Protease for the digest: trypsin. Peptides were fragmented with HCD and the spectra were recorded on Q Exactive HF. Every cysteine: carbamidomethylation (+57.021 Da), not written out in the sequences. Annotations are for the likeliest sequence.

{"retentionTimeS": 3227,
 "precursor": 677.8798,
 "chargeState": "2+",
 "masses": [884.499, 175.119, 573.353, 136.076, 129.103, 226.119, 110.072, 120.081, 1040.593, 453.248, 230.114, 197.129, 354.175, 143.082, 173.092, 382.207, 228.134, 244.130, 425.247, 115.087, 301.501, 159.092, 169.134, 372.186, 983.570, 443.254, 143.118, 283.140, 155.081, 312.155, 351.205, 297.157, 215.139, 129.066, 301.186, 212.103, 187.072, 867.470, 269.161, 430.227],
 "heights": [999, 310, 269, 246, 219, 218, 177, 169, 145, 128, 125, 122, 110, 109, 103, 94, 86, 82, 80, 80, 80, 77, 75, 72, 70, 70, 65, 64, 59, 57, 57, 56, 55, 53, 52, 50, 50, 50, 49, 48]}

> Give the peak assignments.
- y7, 884.499
- y1, 175.119
- y4, 573.353
- b3-18, 226.119
- y9, 1040.593
- b6-18, 453.248
- int(TAG), 230.114
- int(VP), 197.129
- b5-18, 354.175
- b2, 143.082
- int(AT), 173.092
- int(AGV), 228.134
- b3, 244.130
- a2, 115.087
- immonium W, 159.092
- int(VP-28), 169.134
- b5, 372.186
- y8, 983.570
- int(AT-18), 155.081
- int(PVD), 312.155
- b4-18, 297.157
- int(AG), 129.066
- int(TAG-18), 212.103
- y7-17, 867.470

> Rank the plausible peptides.
AATAGVPVDIWVR (99%)

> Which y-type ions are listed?
y1, y4, y7, y8 and y9.

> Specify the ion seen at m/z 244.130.
At m/z 244.130: b3, corresponding to the first 3 residues (AAT), charge 1+.

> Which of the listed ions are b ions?
b2, b3 and b5.